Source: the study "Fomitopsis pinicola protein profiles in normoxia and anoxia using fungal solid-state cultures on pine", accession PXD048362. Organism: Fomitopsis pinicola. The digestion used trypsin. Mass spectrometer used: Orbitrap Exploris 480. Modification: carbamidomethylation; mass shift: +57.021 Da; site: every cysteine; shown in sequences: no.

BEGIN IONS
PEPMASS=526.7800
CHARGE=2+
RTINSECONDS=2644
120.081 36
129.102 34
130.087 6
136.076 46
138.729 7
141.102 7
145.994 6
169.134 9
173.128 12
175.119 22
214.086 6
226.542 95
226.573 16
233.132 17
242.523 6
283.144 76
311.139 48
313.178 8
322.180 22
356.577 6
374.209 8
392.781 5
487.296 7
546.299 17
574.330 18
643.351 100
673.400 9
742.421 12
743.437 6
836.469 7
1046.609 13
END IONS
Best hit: FYVPGTVNR
ID confidence: 99%
Runners-up: none found
Mods: none
Theoretical neutral mass: 1051.5451 Da
Error: +0.3 ppm
Observed mass: 1051.545 Da
Order not fixed by the main ion series: F1-Y2, G5-N8
Assignments:
| m/z | ion |
|---|---|
| 120.081 | Imm-F |
| 136.076 | Imm-Y |
| 175.119 | y1 |
| 283.144 | a2 |
| 311.139 | b2 |
| 322.180 | y6++ |
| 546.299 | y5 |
| 643.351 | y6 |
| 742.421 | y7 |